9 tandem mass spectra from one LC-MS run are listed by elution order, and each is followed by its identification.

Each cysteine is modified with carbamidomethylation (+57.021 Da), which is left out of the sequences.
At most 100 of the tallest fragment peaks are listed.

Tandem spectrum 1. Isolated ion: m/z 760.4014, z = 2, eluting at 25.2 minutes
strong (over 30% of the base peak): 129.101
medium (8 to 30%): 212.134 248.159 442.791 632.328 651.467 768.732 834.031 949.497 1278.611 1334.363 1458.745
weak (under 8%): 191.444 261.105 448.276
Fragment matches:
ion	m/z
y2	248.159
y4	448.276
y10	949.497
y13	1278.611
y1-18	129.101
Top hit: KLAEESGAQGTSITK (probable)
Mods: none; Monoisotopic mass: 1518.7890 Da; Order not fixed by the main ion series: K1-L2, A3-E5, S6-T11, S12-I13, T14-K15

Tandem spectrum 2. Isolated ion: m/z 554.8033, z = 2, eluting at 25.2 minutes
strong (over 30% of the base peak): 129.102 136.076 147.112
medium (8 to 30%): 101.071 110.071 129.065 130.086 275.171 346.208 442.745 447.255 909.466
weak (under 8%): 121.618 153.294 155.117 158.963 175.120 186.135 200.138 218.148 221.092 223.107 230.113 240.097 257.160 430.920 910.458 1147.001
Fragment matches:
ion	m/z
y1	147.112
y2	218.148
y3	275.171
y4	346.208
y5	447.255
y9	909.466
b2	200.138
b3	257.160
y1-18	129.102
y1-17	130.086
AG-28 internal	101.071
AG internal	129.065
GY internal	221.092
TAG internal	230.113
imm Y	136.076
Top hit: KAGYEITAGAK (confident)
Mods: none; Monoisotopic mass: 1107.5924 Da; Order not fixed by the main ion series: K1-A2, Y4-I6

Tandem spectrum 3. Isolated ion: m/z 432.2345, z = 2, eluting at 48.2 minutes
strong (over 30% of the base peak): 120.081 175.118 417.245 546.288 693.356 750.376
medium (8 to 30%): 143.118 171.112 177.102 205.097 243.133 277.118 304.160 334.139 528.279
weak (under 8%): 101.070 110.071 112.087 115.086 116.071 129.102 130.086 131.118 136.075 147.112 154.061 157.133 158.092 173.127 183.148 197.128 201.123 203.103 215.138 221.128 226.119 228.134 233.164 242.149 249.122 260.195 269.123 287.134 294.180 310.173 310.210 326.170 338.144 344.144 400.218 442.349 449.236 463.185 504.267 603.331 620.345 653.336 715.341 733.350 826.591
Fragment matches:
ion	m/z
y1	175.118
y2	304.160
y3	417.245
y4	546.288
y5	693.356
y6	750.376
b2	171.112
y1-17	158.092
y2-17	287.134
y3-17	400.218
y4-18	528.279
y6-17	733.350
a2	143.118
GF-28 internal	177.102
GF internal	205.097
EI-28 internal	215.138
EI internal	243.133
FE-28 internal	249.122
FE internal	277.118
GFE internal	334.139
imm R-17	112.087
imm F	120.081
Top hit: LGFEIER (confident)
Mods: none; Monoisotopic mass: 862.4549 Da; Order not fixed by the main ion series: none

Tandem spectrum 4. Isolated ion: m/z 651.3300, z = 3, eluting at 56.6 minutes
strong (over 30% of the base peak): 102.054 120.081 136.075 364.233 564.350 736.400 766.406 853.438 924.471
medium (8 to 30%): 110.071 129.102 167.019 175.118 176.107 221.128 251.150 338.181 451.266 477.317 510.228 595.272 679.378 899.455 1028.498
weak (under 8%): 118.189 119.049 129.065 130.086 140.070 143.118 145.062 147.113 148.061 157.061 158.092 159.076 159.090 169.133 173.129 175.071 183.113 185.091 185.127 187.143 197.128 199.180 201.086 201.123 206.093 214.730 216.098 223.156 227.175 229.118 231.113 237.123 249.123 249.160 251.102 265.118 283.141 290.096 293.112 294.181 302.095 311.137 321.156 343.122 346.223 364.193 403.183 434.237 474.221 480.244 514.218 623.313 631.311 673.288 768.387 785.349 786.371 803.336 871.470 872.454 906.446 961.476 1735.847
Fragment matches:
ion	m/z
y1	175.118
y2	338.181
y3	451.266
y5	679.378
y6	766.406
y7	853.438
y8	924.471
b2	227.175
b3	364.233
b4	477.317
b5	564.350
b7	736.400
b8	899.455
b9	1028.498
y1-17	158.092
y2-17	321.156
y3-17	434.237
y14-17^2	786.371
b3-18	346.223
a2	199.180
a8	871.470
SG internal	145.062
SS-18 internal	157.061
AS internal	159.076
LS-28 internal	173.129
SS internal	175.071
LS-18 internal	183.113
EA internal	201.086
LS internal	201.123
LH-28 internal	223.156
DI internal	229.118
LH internal	251.150
YE-28 internal	265.118
SSD internal	290.096
YE internal	293.112
SSDI internal	403.183
imm E	102.054
imm H	110.071
imm Y	136.075
Top hit: LLHLSGDYEASSDILYR (confident)
Mods: none; Monoisotopic mass: 1950.9687 Da; Order not fixed by the main ion series: G6-D7, D13-I14

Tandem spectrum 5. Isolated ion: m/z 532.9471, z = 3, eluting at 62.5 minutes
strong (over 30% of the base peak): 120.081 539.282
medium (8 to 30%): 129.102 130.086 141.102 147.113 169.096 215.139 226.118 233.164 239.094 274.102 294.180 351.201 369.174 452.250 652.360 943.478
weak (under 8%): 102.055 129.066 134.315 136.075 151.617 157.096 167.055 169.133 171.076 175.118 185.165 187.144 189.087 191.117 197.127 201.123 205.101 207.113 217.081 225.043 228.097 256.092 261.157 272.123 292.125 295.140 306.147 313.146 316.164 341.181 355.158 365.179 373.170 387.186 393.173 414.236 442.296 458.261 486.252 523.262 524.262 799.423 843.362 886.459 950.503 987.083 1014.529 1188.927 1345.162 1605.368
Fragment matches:
ion	m/z
y1	147.113
y2	294.180
y3	351.201
y4	452.250
y5	539.282
y6	652.360
y7	799.423
y8	886.459
y9	943.478
y10	1014.529
b2	157.096
b3	272.123
b4	373.170
b5	486.252
y1-17	130.086
b4-18	355.158
a2	129.102
a5	458.261
AG internal	129.066
PA-28 internal	141.102
PA internal	169.096
ST-18 internal	171.076
TL-28 internal	187.144
ST internal	189.087
TL-18 internal	197.127
IS internal	201.123
TL internal	215.139
DT internal	217.081
PAG internal	226.118
FI-28 internal	233.164
GDT-18 internal	256.092
FI internal	261.157
GDT internal	274.102
GSF internal	292.125
GDTL internal	387.186
STGF internal	393.173
imm F	120.081
Top hit: VGDTLPAGSFISTGFK (confident)
Mods: none; Monoisotopic mass: 1595.8195 Da; Order not fixed by the main ion series: V1-G2

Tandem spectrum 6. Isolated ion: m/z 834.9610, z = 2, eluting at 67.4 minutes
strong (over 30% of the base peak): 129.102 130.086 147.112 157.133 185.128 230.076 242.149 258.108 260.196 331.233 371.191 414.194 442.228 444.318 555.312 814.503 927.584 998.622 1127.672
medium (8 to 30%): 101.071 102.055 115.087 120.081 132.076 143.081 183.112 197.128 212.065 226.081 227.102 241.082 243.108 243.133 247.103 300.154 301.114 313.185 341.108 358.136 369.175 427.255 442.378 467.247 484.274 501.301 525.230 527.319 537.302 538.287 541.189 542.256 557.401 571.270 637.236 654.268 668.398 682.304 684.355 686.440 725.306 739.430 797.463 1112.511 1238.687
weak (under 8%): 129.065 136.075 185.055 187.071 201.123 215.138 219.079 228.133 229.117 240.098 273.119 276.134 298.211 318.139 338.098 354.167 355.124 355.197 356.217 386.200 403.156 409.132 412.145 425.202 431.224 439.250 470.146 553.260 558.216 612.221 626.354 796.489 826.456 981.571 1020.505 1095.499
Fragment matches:
ion	m/z
y1	147.112
y2	260.196
y3	331.233
y4	444.318
y5	557.401
y6	686.440
y7	814.503
y8	927.584
y9	998.622
y10	1127.672
b2	185.128
b3	300.154
b4	414.194
b5	542.256
b10	1112.511
y1-18	129.102
y1-17	130.086
y7-18	796.489
y11-17	1238.687
b5-17	525.230
b6-17	654.268
b7-17	725.306
b10-17	1095.499
a2	157.133
a4	386.200
precursor-17^2	826.456
AD internal	187.071
EL-28 internal	215.138
DN internal	230.076
QE-18 internal	240.098
LQ internal	242.149
NQ internal	243.108
EL internal	243.133
QE internal	258.108
LIA internal	298.211
ADN internal	301.114
ALQ internal	313.185
ELI internal	356.217
DNQ internal	358.136
LQE internal	371.191
ELIA internal	427.255
QEAL internal	442.228
LQEL internal	484.274
imm Q	101.071
imm E	102.055
Top hit: LADNQEALQELIAIK (confident)
Mods: none; Monoisotopic mass: 1667.9094 Da; Order not fixed by the main ion series: L1-A2

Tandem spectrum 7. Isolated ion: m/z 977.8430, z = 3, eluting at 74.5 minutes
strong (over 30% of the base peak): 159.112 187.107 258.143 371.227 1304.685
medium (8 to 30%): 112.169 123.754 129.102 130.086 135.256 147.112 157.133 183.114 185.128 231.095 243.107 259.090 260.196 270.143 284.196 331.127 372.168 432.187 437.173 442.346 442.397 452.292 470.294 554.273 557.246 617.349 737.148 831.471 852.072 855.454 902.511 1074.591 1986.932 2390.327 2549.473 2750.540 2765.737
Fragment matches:
ion	m/z
y1	147.112
y2	260.196
y5	617.349
y7	831.471
y8	902.511
y10	1074.591
y12	1304.685
b2	187.107
b3	258.143
b4	371.227
b5	470.294
y1-18	129.102
y1-17	130.086
a2	159.112
AL-28 internal	157.133
AL internal	185.128
TE internal	231.095
QN internal	243.107
EE internal	259.090
VAL internal	284.196
Top hit: SVALVQNQTVDQSASVTETAATIEEVIK (probable)
Mods: none; Monoisotopic mass: 2930.5084 Da; Order not fixed by the main ion series: S1-V2, Q6-V16, T17-E18, T19-A20, T22-I23, E24-V26

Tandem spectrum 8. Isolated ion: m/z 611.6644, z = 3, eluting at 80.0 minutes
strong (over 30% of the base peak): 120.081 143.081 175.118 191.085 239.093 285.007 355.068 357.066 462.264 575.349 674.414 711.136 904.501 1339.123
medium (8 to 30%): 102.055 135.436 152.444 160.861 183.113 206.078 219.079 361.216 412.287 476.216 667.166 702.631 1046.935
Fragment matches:
ion	m/z
y1	175.118
y3	361.216
y4	462.264
y5	575.349
y6	674.414
y8	904.501
b2	219.079
a2	191.085
imm E	102.055
Top hit: SMVGDAGVLVTEVITVSR (probable)
Mods: none; Monoisotopic mass: 1831.9713 Da; Order not fixed by the main ion series: S1-M2, V3-V10, T11-E12, V16-S17

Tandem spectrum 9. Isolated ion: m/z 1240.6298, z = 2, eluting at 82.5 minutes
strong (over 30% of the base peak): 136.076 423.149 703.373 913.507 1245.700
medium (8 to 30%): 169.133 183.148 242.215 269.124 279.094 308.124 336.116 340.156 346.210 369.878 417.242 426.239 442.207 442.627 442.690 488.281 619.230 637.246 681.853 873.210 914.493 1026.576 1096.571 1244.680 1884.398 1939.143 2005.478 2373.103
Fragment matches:
ion	m/z
y3	346.210
y4	417.242
y5	488.281
y7	703.373
y9	913.507
y10	1026.576
y12	1244.680
b3	308.124
b4	423.149
b6	637.246
b6-18	619.230
YD internal	279.094
GYD internal	336.116
imm Y	136.076
Top hit: SGYDVDLGANMIAFLPISQAAAQK (probable)
Mods: none; Monoisotopic mass: 2479.2417 Da; Order not fixed by the main ion series: S1-Y3, V5-D6, L7-I12, A13-F14, P16-I17, S18-Q19, A22-K24

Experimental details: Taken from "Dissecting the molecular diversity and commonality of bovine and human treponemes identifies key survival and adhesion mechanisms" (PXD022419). Conditions of this sample: material: cell pellet. Proteolysis was carried out with trypsin. The mass spectrometer was Q Exactive.